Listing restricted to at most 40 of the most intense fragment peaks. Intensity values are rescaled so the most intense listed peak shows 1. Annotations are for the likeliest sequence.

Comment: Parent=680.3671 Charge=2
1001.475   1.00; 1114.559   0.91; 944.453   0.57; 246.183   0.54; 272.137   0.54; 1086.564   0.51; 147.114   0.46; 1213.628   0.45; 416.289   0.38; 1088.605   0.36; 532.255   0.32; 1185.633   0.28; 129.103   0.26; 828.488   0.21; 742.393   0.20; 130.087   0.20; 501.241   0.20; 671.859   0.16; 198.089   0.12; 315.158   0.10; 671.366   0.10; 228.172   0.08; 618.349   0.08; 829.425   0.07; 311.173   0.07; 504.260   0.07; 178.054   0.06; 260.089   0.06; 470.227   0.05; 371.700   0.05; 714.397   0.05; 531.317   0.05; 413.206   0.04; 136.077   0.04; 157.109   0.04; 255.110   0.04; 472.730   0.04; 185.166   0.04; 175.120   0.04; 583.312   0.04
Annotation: 147.114 = y1+ | 246.183 = y2+ | 416.289 = y4+ | 531.317 = y5+ | 618.349 = y6+ | 828.488 = y8+ | 1088.605 = y10+ | 272.137 = b2+ | 532.255 = b4+ | 742.393 = b6+ | 371.700 = b6++ | 829.425 = b7+ | 944.453 = b8+ | 472.730 = b8++ | 1001.475 = b9+ | 501.241 = b9++ | 1114.559 = b10+ | 1213.628 = b11+ | 129.103 = y1-H2O+ | 130.087 = y1-NH3+ | 228.172 = y2-H2O+ | 1185.633 = y11-H2O+ | 255.110 = b2-NH3+ | 504.260 = a4+ | 714.397 = a6+ | 1086.564 = a10+ | 671.366 = parent-H2O++ | 671.859 = parent-NH3++ | 260.089 = internal SDG | 413.206 = internal PLSD | 470.227 = internal PLSDG | 583.312 = internal PLSDGI | 136.077 = immonium Y
Likeliest peptide: RDPYPLSDGIVK, confident
Mods: none; Chemical formula: C61H98N16O19; Theoretical neutral mass: 1358.7194 Da; Source protein: Putative hydroxylamine oxidoreductase hao (hao_2, A0A2C9CG41); Protein's organism: Kuenenia stuttgartiensis; Neutral mass: 1358.720 Da

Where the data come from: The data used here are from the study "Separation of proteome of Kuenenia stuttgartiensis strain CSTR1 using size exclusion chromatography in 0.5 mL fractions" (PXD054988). The sample comes from Candidatus Kuenenia stuttgartensis. Sample conditions: run type: fraction series; strain: CSTR1; material: cell extract; extract: size exclusion fraction F3 (0.5 mL); fraction: F3. Enzymatic digestion was performed using trypsin. Which instrument and fragmentation? Orbitrap Fusion and HCD.